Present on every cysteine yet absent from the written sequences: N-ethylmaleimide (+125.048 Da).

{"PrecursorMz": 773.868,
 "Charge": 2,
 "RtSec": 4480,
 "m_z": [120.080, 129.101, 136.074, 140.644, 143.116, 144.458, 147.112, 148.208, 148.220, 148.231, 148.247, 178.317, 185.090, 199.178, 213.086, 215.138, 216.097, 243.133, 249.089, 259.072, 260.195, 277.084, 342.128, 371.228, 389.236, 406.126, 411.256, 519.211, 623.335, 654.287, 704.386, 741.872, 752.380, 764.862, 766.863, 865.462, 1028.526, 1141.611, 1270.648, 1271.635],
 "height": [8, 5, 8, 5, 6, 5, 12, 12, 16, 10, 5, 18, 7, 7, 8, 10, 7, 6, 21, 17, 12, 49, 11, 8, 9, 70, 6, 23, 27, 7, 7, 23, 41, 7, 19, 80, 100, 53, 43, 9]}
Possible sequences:
- M[+15.9949]EELYIESFEIK (prob. 99%)
Formula: C70H107N13O24S
Monoisotopic mass: 1545.7273 Da
Intensity explained: 82%
Bonds covered: 9 of 11
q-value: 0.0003
Annotated peaks:
y1: 147.112
y2: 260.195
y3: 389.236
y5: 623.335
y6: 752.380
y7: 865.462
y8: 1028.526
y9: 1141.611
y10: 1270.648
b2: 277.084
b3: 406.126
b4: 519.211
y1-H2O: 129.101
y3-H2O: 371.228
b2-CH4SO: 213.086
b2-H2O: 259.072
b3-CH4SO: 342.128
a2: 249.089
parent-CH4SO^2+: 741.872
parent-H2O^2+: 764.862
internal-EL-CO: 215.138
internal-EL: 243.133
immonium F: 120.080
immonium Y: 136.074

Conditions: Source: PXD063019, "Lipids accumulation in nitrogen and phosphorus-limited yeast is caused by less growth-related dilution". The study covers Yarrowia lipolytica and Rhodotorula toruloides. Conditions of this sample: strain: IFO0880; material: cells; method: label-free data-dependent acquisition, Orbitrap Fusion Lumos. Proteins were subjected to digestion with trypsin. The peptide ions were fragmented by HCD.